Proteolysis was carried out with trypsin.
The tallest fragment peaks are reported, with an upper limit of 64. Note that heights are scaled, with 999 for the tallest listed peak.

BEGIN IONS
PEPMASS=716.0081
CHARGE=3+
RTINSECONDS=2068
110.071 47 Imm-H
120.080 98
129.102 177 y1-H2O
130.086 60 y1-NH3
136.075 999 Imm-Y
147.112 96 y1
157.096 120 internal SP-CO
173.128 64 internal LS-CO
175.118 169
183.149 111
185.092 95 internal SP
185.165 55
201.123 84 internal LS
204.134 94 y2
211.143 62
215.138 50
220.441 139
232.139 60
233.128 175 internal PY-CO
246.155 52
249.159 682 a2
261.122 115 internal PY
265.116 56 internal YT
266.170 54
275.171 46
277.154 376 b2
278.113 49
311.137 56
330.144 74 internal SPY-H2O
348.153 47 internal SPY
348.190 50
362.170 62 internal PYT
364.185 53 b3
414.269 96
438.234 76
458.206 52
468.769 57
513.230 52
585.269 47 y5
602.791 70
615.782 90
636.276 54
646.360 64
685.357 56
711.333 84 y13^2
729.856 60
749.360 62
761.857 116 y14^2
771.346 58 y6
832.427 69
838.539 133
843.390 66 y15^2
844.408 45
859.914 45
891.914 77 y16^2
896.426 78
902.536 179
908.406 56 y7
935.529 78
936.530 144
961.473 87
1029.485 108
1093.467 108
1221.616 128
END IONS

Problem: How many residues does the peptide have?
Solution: Residues: 19.

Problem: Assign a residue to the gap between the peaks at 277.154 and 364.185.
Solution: The gap equals 87.031 and corresponds to serine (S), which has a residue mass of 87.032.

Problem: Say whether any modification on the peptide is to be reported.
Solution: No, none to report.

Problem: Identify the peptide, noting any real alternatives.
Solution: YLSPYTGSAIGQHWMYSGK
Confidence: almost certain

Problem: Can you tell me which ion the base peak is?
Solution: m/z 136.075 is Imm-Y: the immonium ion of tyrosine.

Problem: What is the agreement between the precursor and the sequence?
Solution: Using the theoretical m/z of 716.0069, one obtains an error of +1.6 ppm.

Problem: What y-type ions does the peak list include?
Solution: y1, y2, y5, y6, y7, y13, y14, y15 and y16.

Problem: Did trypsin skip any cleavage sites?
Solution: No missed sites.